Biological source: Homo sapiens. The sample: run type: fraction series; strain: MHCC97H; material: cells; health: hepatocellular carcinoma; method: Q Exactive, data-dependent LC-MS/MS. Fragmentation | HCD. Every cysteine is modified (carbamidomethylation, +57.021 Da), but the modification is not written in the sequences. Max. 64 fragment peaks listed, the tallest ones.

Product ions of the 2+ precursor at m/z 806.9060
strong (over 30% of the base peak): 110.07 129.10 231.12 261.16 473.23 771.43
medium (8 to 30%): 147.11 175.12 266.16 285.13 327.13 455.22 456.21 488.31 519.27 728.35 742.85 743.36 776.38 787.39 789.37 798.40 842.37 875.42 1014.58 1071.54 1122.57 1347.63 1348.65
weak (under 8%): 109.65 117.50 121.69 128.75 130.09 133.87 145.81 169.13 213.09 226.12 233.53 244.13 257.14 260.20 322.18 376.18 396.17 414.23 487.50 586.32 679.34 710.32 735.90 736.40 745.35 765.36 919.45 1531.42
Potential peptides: {"KHFEANN[Deamidated]GKLPDNK": "98%"}
Molecular formula: C70H109N21O23 | Calculated monoisotopic mass: 1611.8005 Da | Explained intensity: 58% | Bond coverage: 9 of 13 | Protein match: Leucine--tRNA ligase, cytoplasmic (LARS1, Q9P2J5) | Position in protein: 957-970 | Order taken from the database: F3-E4, A5-N7, G8-K9
Ions assigned: 147.11 y1, 261.16 y2, 376.18 y3, 473.23 y4, 586.32 y5, 771.43 y7, 1071.54 y10, 742.85 y13++, 266.16 b2, 842.37 b7, 129.10 y1-H2O, 130.09 y1-NH3, 244.13 y2-NH3, 455.22 y4-H2O, 456.21 y4-NH3, 710.32 b6-NH3, 1122.57 b10-H2O, 213.09 int. PD, 257.14 int. HF-CO, 285.13 int. HF, 327.13 int. PDN, 414.23 int. N[Deamidated]GKL, 110.07 Imm-H